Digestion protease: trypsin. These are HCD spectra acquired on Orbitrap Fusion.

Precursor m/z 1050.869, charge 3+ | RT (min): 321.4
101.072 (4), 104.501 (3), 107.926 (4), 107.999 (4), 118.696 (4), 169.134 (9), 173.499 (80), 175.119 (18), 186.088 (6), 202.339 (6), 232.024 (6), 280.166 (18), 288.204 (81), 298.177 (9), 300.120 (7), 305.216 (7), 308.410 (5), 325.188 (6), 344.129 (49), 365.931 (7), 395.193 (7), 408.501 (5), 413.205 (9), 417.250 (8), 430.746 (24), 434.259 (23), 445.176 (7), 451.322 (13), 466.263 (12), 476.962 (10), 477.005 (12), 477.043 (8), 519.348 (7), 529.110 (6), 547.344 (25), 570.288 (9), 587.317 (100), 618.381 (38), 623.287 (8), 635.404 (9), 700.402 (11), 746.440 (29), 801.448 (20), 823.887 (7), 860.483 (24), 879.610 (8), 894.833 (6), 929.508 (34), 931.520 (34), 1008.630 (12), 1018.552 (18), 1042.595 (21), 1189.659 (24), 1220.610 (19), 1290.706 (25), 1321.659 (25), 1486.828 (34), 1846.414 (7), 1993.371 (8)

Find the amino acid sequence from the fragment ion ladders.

The precursor at m/z 1050.869, charge 3+, has a neutral mass of 3149.585 Da.

y ions in order from the C-terminus, measured from water plus a proton (19.018):
y1 175.119: +156.101 = R
y2 288.204: +113.085 = L/I
y 587.317: +299.113 = a stretch that the mass alone does not identify
y 700.402: +113.085 = L/I
y 801.448: +101.046 = T
y 929.508: +128.060 = Q
y 1042.595: +113.087 = L/I
y 1189.659: +147.064 = F
y 1290.706: +101.047 = T
y 1486.828: +196.122 = a gap, perhaps P + V
From the last y ion to the whole peptide (MH+): 1663.76 = a stretch that the mass alone does not identify

b ions, from the N-terminus, starting at a proton (1.007):
b1 434.259: +433.252 = E with the terminal +304.21
b2 547.344: +113.085 = L/I
b3 618.381: +71.037 = A
b4 746.440: +128.059 = Q
b5 860.483: +114.043 = N
b6 931.520: +71.037 = A
b7 1018.552: +87.032 = S
b9 1220.610: +202.058 = a gap, perhaps A + M, or D + S
b10 1321.659: +101.049 = T

Between the cleavages of b 1321.659 and y 1486.828, by the precursor mass: 343.11 = a stretch that the mass alone does not identify

Putting the steps together: [+304.2071]-ELAQNAS(202.058 Da)T(343.11 Da)(196.122 Da)TFLQTL(299.113 Da)LR. This is not a full sequence. Read L as L or I.

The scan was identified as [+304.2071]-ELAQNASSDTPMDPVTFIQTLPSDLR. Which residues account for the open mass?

SD weighs 202.059, for the gap of 202.058.
PMD weighs 343.120, for the gap of 343.11.
PV weighs 196.121, for the gap of 196.122.
PSD weighs 299.112, for the gap of 299.113.
The whole peptide comes to 3149.588 Da, against 3149.585 measured.

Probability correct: 0.99
Explained peaks: 101.072: immonium Q, 175.119: y1, 186.088: NA internal, 280.166: PVT-18 internal, 288.204: y2, 298.177: PVT internal, 300.120: PSD internal, 305.216: cleaved tag, 344.129: PMD internal, 413.205: DPVT internal, 434.259: b1, 445.176: DTPM internal, 519.348: a2, 547.344: b2, 570.288: y5-17, 587.317: y5, 618.381: b3, 700.402: y6, 746.440: b4, 801.448: y7, 860.483: b5, 929.508: y8, 931.520: b6, 1018.552: b7, 1042.595: y9, 1189.659: y10, 1220.610: b9, 1290.706: y11, 1321.659: b10, 1486.828: y13